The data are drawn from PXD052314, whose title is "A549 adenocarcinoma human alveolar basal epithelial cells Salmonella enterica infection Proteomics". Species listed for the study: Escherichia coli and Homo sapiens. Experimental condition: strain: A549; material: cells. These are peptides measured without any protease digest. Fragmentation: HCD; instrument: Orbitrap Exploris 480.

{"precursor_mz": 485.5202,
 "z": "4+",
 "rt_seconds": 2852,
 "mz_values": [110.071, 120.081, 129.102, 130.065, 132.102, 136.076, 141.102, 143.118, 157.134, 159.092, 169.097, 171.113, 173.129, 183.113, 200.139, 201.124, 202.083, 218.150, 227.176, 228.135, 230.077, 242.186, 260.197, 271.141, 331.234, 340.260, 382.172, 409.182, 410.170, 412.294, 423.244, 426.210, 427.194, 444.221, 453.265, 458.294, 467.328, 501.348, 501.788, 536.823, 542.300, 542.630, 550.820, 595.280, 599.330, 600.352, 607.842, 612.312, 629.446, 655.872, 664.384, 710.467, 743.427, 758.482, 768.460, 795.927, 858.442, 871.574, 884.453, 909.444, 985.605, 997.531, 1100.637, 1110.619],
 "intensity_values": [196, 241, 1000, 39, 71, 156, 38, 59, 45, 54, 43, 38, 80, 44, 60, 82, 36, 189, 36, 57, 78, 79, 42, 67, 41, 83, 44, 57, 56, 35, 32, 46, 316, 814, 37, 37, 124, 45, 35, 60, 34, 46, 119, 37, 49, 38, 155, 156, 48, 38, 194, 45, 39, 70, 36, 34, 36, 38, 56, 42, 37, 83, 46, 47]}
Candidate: KNSNPALNDNLEKGLLKA, 0.99
Modifications: none; Chemical formula: C83H143N25O28; Calculated mass: 1938.0534 Da; Error: -0.9 ppm; Bonds covered: 9 of 17; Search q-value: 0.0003; Precursor neutral mass: 1938.052 Da; Stretches of unproven order: K1-N4, N10-L11, E12-L15, K17-A18
Peaks accounted for:
* 141.102 = internal-PA-CO
* 143.118 = internal-GL-CO
* 169.097 = internal-PA
* 171.113 = internal-GL
* 200.139 = y2-H2O
* 201.124 = y2-NH3
* 202.083 = internal-NS
* 218.150 = y2
* 227.176 = internal-LL
* 228.135 = internal-LN
* 230.077 = internal-ND
* 242.186 = internal-LK
* 271.141 = b5^2
* 331.234 = y3
* 412.294 = internal-KGLL
* 426.210 = b4-H2O
* 427.194 = b4-NH3
* 444.221 = b4
* 550.820 = y10^2
* 595.280 = b6-NH3
* 599.330 = y11-NH3^2
* 607.842 = y11^2
* 612.312 = b6
* 655.872 = y12-NH3^2
* 664.384 = y12^2
* 758.482 = y7
* 985.605 = y9
* 1100.637 = y10